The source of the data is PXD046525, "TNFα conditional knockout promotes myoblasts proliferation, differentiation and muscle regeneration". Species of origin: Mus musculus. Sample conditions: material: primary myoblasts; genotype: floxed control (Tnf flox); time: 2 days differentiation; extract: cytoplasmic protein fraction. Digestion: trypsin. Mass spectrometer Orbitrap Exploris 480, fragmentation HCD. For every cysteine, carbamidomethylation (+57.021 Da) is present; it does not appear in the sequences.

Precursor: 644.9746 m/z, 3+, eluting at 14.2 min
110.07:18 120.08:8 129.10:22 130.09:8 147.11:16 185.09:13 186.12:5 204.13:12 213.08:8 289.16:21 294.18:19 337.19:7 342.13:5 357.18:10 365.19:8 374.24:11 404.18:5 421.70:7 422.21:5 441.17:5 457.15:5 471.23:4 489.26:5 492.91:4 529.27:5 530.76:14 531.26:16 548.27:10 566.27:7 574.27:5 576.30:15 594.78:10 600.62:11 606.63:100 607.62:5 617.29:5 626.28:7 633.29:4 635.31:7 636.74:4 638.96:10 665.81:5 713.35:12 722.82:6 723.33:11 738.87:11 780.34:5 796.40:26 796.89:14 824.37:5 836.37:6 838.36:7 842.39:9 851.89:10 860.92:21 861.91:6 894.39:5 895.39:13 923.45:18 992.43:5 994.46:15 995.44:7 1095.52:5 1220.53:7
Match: DPEDGRPAPGVEHSN[Deamidated]GLGK
Assignment confidence: 0.99
Alternatives: -
Molecular formula: C80H125N25O31 | Calculated monoisotopic mass: 1931.8973 Da | Protein's organism: Mus musculus | Order not shown by the fragments: D1-P2, G5-A8, P9-G10, G16-L17
Assigned peaks: immonium H (110.07), y1-H2O (129.10), y1-NH3 (130.09), y1 (147.11), a2 (185.09), y2-H2O (186.12), y2 (204.13), b2 (213.08), b3 (342.13), y7++ (357.18), y4 (374.24), y8++ (421.70), b4 (457.15), y9++ (471.23), y5 (489.26), y16+++ (531.26), y11++ (548.27), y17+++ (574.27), y6 (576.30), precursor-H2O+++ (638.96), y7 (713.35), b14++ (722.82), y15++ (738.87), b15++ (780.34), y16++ (796.40), y8-H2O (824.37), b8 (838.36), y8 (842.39), y17-H2O++ (851.89), y17++ (860.92), y9-H2O (923.45), b10 (992.43), y11 (1095.52), b12 (1220.53)